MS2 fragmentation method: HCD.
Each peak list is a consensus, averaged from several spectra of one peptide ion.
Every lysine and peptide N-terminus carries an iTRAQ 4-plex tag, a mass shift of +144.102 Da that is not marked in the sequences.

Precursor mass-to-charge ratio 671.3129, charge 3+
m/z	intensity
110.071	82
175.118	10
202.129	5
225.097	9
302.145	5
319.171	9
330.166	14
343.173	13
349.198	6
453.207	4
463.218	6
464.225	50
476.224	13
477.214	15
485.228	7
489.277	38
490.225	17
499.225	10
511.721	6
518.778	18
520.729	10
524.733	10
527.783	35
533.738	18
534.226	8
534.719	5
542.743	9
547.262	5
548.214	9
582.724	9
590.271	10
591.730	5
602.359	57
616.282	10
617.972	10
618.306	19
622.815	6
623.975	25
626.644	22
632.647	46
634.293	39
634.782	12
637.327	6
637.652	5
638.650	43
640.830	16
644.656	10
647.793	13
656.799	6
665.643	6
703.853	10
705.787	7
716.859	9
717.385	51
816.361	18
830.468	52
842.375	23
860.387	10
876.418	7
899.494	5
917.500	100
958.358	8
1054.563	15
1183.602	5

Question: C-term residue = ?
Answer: That is arginine (R).

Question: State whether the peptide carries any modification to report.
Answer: Yes, record phosphorylation on S5.

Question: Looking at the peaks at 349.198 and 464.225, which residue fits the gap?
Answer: The separation is 115.027, consistent with aspartate (D) at residue mass 115.027.

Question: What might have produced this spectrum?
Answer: GFDTS(+79.97)PEHSLDLGISGR
How sure: very likely
Next best: GFDT(+79.97)SPEHSLDLGISGR - long shot

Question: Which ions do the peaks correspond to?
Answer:
  175.118 y1 +R
  319.171 y3 +SG
  489.277 y5 +GI
  602.359 y6 +L
  717.385 y7 +D
  830.468 y8 +L
  917.500 y9 +S
  1054.563 y10 +H
  527.783 y10^2
  1183.602 y11 +E
  640.830 y12^2 +P
  202.129 b1 +G
  349.198 b2 +F
  464.225 b3 +D
  958.358 b7
  548.214 b8^2 +H
  591.730 b9^2 +S
  705.787 b11^2 +LD
  302.145 y3-NH3
  899.494 y9-H2O
  518.778 y10-H2O^2
  547.262 b4-H2O
  634.293 b5-H3PO4
  860.387 b7-H3PO4
  499.225 b8-H3PO4^2
  542.743 b9-H3PO4^2
  582.724 b9-H2O^2
  656.799 b11-H3PO4^2
  638.650 parent-H3PO4^3
  225.097 int(HS)
  453.207 int(HSLD)
  110.071 imm H

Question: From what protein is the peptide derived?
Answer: E1A-binding protein p400 (Ep400, Q8CHI8), residues 919 to 935.